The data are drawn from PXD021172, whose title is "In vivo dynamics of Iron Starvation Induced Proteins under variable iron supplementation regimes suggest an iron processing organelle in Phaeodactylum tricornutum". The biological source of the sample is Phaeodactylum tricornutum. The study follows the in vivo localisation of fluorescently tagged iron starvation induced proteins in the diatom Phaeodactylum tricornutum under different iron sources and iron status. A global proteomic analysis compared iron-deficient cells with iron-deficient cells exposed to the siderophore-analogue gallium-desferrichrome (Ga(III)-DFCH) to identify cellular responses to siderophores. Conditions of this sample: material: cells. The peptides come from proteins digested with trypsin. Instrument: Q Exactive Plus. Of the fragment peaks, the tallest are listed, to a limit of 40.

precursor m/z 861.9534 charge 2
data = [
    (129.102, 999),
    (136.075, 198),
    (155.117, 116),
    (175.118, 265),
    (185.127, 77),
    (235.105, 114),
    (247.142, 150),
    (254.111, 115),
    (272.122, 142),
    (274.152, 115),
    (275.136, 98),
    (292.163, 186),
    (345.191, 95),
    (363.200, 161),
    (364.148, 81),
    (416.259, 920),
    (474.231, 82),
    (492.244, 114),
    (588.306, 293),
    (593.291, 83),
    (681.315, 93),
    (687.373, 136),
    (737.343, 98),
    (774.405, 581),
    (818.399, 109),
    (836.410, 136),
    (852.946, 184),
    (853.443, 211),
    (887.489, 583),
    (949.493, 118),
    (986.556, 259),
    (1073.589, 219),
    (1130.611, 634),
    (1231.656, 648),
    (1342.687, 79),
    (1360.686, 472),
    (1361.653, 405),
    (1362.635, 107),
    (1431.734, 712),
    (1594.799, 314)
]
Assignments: 175.118 is y1 +R; 416.259 is y4 +GIA; 588.306 is y6 +GD; 687.373 is y7 +V; 774.405 is y8 +S; 887.489 is y9 +I; 986.556 is y10 +V; 1073.589 is y11 +S; 1130.611 is y12 +G; 1231.656 is y13 +T; 1360.686 is y14 +E; 1431.734 is y15 +A; 1594.799 is y16 +Y; 292.163 is b2 +KY; 363.200 is b3 +A; 492.244 is b4 +E; 593.291 is b5 +T; 737.343 is b7 +GS; 836.410 is b8 +V; 949.493 is b9 +I; 1342.687 is y14-18; 274.152 is b2-18; 275.136 is b2-17; 345.191 is b3-18; 474.231 is b4-18; 818.399 is b8-18; 852.946 is precursor-18^2; 853.443 is precursor-17^2; 185.127 is int. IA; 235.105 is int. YA; 272.122 is int. VGD; 364.148 is int. YAE; 136.075 is imm(Y)
Proposed peptides:
#1 KYAETGSVISVGDGIAR [99%]
Formula: C74H123N21O26
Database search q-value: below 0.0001
Order not shown by the fragments: G12-D13, G14-A16